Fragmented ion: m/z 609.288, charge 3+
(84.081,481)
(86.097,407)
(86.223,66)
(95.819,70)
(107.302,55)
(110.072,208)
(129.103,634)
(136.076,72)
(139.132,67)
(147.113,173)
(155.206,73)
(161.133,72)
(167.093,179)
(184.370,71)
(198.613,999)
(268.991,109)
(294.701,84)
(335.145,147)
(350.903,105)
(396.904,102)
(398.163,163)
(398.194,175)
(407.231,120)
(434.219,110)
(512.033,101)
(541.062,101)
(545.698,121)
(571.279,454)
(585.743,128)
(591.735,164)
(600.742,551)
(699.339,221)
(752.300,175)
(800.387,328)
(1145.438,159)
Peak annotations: {"434.219": "y3", "571.279": "y4", "699.339": "y5", "800.387": "y6", "752.300": "b6-NH3", "84.081": "immonium K-NH3", "86.097": "immonium L/I", "110.072": "immonium H"}
Rank 1: KMQHEDGSITQHC[Carbamidomethyl]VR (prob. 0.90)
Calculated monoisotopic mass: 1824.8359 Da; Bond coverage: 4 of 14; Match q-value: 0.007; From protein: Cell division protein DedD (FUT82_00650, A0A0B7GUI1); Observed mass: 1824.842 Da; Residues whose order the peaks leave open: K1-I9, C13-R15

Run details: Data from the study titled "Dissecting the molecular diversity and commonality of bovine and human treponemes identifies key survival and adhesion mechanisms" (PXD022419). Proteins were subjected to digestion with trypsin. Instrument for these spectra: Q Exactive.